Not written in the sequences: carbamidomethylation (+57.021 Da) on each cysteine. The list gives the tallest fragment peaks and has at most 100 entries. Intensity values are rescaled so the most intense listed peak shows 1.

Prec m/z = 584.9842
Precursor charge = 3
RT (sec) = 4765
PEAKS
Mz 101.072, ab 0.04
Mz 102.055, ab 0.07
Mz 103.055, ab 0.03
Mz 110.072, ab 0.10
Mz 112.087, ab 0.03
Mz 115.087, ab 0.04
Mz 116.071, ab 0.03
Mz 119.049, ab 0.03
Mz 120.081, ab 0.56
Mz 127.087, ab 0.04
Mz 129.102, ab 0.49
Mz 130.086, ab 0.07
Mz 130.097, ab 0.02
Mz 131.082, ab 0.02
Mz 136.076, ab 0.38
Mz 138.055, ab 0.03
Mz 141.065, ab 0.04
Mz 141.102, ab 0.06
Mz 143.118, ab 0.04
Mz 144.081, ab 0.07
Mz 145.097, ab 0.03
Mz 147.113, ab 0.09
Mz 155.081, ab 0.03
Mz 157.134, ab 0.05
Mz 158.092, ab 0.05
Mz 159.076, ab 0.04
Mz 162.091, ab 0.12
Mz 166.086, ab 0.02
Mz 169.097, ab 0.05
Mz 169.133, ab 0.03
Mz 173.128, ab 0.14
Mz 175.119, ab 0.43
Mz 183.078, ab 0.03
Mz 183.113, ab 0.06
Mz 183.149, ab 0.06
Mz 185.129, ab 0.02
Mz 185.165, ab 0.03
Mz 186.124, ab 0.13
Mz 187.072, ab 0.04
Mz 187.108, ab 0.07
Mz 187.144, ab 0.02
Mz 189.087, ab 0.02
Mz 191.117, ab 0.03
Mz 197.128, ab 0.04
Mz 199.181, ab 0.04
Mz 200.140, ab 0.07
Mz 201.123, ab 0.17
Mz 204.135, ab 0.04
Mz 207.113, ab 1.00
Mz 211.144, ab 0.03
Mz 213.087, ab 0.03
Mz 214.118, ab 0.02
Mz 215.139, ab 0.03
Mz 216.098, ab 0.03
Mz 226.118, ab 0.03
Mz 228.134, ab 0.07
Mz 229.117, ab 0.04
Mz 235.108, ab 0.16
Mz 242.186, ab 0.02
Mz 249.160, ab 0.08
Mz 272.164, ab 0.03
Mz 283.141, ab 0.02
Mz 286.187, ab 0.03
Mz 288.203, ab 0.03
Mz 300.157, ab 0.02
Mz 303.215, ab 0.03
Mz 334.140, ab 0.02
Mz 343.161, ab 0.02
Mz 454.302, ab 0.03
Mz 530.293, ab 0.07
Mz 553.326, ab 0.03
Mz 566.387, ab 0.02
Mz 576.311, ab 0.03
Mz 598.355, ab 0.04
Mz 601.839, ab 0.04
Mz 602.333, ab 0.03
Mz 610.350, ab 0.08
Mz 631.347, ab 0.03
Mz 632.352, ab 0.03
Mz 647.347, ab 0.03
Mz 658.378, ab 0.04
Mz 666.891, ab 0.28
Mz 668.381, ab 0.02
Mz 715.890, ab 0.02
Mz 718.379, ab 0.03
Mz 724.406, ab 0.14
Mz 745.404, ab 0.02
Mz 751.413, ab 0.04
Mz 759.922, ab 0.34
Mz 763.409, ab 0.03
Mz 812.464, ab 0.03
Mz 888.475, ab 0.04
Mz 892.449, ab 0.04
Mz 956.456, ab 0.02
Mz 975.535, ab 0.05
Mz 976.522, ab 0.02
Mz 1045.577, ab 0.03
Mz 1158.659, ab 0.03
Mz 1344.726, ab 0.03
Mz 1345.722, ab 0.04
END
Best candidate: SFADINLYREQIKR (confidence 0.99)
Formula: C78H125N23O23; Monoisotopic mass: 1751.9319 Da; Precursor mass error: -0.6 ppm; From protein: GTPase NRas (NRAS, P01111); Observed mass: 1751.931 Da; Stretches of unproven order: S1-F2, L7-I12
Matched peaks: 207.11 [a2] | 120.08 [Imm-F] | 175.12 [y1] | 136.08 [Imm-Y] | 759.92 [y12++] | 666.89 [y10++] | 201.12 [int. DI-CO] | 235.11 [b2] | 724.41 [y11++] | 610.35 [y9++] | 228.13 [int. IN] | 102.06 [Imm-E] | 200.14 [y3-NH3++] | 975.54 [y7-NH3] | 158.09 [y1-NH3] | 229.12 [int. DI] | 101.07 [Imm-Q] | 658.38 [y10-NH3++] | 159.08 [int. AD-CO] | 751.41 [y12-NH3++] | 187.07 [int. AD] | 601.84 [y9-NH3++] | 303.22 [y2] | 112.09 [Imm-R-NH3] | 286.19 [y2-NH3] | 812.46 [y6-NH3] | 553.33 [y8++] | 715.89 [y11-NH3++] | 242.19 [int. IK] | 334.14 [int. FAD] | 300.16 [int. ADI] | 343.16 [int. DIN]

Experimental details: The sample analysed here came from Homo sapiens. Sample details: strain: HUVEC (primary human umbilical vein endothelial cells); material: endothelial cells; treatment: interleukin 1-beta; extract: cytoplasmic fraction; method: Q Exactive, data-dependent acquisition, label-free. The sample was digested using trypsin. The fragments were produced by HCD.